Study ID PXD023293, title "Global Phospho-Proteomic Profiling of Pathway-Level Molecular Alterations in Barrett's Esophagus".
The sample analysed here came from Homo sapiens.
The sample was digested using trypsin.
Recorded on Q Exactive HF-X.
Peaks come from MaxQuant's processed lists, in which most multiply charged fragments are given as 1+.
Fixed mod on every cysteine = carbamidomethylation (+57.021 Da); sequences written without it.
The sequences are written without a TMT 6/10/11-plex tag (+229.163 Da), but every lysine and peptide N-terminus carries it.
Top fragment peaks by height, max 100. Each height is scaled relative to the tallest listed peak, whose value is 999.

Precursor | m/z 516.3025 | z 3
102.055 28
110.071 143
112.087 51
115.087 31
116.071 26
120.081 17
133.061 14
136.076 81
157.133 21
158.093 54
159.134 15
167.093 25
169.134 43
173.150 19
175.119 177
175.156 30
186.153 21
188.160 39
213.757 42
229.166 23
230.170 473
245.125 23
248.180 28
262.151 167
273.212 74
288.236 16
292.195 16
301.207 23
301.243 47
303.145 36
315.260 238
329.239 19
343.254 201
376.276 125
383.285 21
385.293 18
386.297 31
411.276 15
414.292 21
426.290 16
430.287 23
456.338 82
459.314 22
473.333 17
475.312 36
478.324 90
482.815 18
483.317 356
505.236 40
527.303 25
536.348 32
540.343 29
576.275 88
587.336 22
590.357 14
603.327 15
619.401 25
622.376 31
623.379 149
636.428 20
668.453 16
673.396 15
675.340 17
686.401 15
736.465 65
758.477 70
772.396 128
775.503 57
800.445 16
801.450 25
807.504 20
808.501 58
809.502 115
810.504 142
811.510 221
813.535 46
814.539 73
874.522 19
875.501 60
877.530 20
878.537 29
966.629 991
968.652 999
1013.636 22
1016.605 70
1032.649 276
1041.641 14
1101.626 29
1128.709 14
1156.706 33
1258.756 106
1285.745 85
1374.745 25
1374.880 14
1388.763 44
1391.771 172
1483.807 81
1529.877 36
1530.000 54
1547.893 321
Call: IIYRPVAGGESR (prob. 0.99)
Mods: only the fixed ones; Molecular formula: C66[13C]4H116N19[15N]O19; Monoisotopic mass: 1545.8830 Da; Error: +1.7 ppm; Backbone bonds with an ion: 10 of 11; Protein: Collagen alpha-1(XII) chain (COL12A1, Q99715); Precursor neutral mass: 1545.886 Da; Residues whose order the peaks leave open: none
Labelled peaks: 175.119 = y1; 262.151 = y2; 505.236 = y5; 576.275 = y6; 675.340 = y7; 772.396 = y8; 343.254 = b1; 456.338 = b2; 619.401 = b3; 775.503 = b4; 1156.706 = b9; 1285.745 = b10; 158.093 = y1-NH3; 245.125 = y2-NH3; 758.477 = b4-NH3; 315.260 = a1; 1128.709 = a9; 102.055 = imm. E; 112.087 = imm. R-NH3; 136.076 = imm. Y; 230.170 = cleaved tag